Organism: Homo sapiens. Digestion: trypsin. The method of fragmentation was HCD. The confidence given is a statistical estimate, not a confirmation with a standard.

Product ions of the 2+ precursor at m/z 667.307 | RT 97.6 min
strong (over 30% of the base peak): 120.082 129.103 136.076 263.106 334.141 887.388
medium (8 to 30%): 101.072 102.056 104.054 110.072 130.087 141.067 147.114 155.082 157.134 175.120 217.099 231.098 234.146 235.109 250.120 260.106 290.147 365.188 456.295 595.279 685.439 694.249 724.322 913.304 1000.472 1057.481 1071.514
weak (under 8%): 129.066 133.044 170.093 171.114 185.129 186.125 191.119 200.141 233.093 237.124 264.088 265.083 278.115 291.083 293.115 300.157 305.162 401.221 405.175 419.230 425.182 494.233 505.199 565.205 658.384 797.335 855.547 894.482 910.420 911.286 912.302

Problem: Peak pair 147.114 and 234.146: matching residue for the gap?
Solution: Observed 87.032, residue mass 87.032, matched to serine (S).

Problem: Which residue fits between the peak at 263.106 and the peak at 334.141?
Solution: It works out to 71.035, which fits alanine (A) (residue mass 71.037).

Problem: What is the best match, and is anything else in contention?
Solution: FDAIYETEMSK [high]

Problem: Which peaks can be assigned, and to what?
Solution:
102.056: imm. E
104.054: imm. M
120.082: imm. F
129.103: y1-H2O
130.087: y1-NH3
136.076: imm. Y
147.114: y1
157.134: internal AI-CO
185.129: internal AI
231.098: internal ET
234.146: y2
235.109: a2
263.106: b2
293.115: internal YE
300.157: internal DAI
334.141: b3
365.188: y3
494.233: y4
595.279: y5
724.322: y6
887.388: y7
1000.472: y8
1071.514: y9

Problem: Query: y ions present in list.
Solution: y1, y2, y3, y4, y5, y6, y7, y8 and y9.

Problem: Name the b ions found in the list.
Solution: b2 and b3.